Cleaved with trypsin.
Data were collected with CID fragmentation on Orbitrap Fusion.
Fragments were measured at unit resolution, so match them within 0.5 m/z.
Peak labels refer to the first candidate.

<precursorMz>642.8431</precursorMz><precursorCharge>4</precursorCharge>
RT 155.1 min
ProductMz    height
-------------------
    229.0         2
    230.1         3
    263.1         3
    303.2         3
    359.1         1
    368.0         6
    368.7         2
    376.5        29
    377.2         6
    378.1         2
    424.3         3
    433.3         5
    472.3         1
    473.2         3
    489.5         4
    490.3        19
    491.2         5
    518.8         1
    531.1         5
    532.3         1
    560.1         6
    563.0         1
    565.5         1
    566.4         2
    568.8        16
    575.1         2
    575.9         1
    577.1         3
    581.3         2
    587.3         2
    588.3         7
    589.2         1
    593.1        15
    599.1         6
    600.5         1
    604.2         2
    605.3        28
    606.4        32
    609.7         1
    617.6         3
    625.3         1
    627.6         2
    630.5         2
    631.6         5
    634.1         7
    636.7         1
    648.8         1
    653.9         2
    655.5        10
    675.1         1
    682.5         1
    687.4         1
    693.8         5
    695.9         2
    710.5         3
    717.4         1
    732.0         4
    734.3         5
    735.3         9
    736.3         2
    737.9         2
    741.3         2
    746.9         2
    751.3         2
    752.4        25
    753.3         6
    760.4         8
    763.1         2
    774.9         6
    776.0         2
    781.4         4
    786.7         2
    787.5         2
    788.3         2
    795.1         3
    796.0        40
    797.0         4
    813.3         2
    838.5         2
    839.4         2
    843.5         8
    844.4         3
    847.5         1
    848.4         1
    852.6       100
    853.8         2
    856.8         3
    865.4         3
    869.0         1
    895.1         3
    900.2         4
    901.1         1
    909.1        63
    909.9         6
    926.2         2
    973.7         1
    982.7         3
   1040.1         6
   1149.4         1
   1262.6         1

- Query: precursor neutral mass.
  2567.343 Da, found by subtracting 1.00728 from the m/z and multiplying the difference by 4.

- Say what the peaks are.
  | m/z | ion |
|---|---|
| 490.3 | y2 +NK(tmt) |
| 605.3 | y3 +D |
| 303.2 | y3^2 |
| 752.4 | y4 +F |
| 376.5 | y4^2 |
| 865.4 | y5 +I |
| 433.3 | y5^2 |
| 653.9 | y9^2 |
| 710.5 | y10^2 +I |
| 760.4 | b13^2 |
| 796.0 | b14^2 +A |
| 852.6 | b15^2 +L |
| 909.1 | b16^2 +I |
| 982.7 | b17^2 +F |
| 1040.1 | b18^2 +D |
| 473.2 | y2-17 |
| 588.3 | y3-17 |
| 734.3 | y4-18 |
| 735.3 | y4-17 |
| 491.2 | y2 isotope |
| 589.2 | y3-17 isotope |
| 736.3 | y4-17 isotope |

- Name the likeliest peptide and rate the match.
  IDQLEGDHQLIQEALIFDNK(tmt) [very strong, 99%]